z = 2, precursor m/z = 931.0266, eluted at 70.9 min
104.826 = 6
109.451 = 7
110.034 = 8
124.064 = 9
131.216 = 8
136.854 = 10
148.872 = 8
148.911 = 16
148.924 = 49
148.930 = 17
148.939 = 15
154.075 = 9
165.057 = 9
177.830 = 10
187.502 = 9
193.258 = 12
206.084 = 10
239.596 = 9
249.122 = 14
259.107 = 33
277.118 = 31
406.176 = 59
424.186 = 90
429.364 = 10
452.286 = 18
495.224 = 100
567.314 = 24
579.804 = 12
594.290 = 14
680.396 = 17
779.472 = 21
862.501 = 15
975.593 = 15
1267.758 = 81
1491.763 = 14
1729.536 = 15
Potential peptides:
1) [Delta:H(2)C(2)]-YSFAVPLLQDLVTIQK: 40%
2) something else: 60%
Interpreted peaks: 495.22 -> b4 | 424.19 -> b3 | 1267.76 -> y11 | 406.18 -> b3-H2O | 259.11 -> b2-H2O | 277.12 -> b2 | 567.31 -> internal-PLLQD | 452.29 -> internal-PLLQ | 680.40 -> internal-PLLQDL | 594.29 -> b5 | 249.12 -> a2

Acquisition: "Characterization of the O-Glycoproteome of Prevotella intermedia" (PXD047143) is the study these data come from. The sample material stems from Prevotella intermedia ATCC 25611 = DSM 20706. The peptides come from proteins digested with trypsin. Spectrometer: Orbitrap Fusion Lumos.